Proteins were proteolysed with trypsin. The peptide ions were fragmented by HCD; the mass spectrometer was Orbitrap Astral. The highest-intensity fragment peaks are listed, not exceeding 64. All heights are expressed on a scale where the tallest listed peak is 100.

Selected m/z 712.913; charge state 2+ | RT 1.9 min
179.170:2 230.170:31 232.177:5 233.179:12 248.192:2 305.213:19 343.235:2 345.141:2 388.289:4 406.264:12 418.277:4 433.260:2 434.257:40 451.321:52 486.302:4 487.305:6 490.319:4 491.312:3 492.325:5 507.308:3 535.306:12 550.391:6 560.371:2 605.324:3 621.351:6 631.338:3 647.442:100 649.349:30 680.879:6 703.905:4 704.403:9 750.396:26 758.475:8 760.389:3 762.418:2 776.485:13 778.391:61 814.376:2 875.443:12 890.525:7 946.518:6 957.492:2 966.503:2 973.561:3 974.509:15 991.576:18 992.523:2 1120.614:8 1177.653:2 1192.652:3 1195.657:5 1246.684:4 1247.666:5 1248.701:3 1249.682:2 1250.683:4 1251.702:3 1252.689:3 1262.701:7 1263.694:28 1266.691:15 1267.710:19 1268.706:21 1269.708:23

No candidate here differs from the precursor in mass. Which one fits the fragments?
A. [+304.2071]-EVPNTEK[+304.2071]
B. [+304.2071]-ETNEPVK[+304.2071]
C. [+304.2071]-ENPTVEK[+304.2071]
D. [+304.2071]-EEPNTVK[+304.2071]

Answer: B

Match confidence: firm, 99%
Ions assigned: tag ion = 305.213 | internal TNE = 345.141 | a1 = 406.264 | b1 = 434.257 | y1 = 451.321 | a2 = 507.308 | b2 = 535.306 | y2 = 550.391 | a3 = 621.351 | b3-H2O = 631.338 | y3 = 647.442 | b3 = 649.349 | prec-H2O++ = 703.905 | prec-NH3++ = 704.403 | a4 = 750.396 | y4-H2O = 758.475 | y4 = 776.485 | b4 = 778.391 | b5 = 875.443 | y5 = 890.525 | a6 = 946.518 | b6-NH3 = 957.492 | y6-H2O = 973.561 | b6 = 974.509 | y6 = 991.576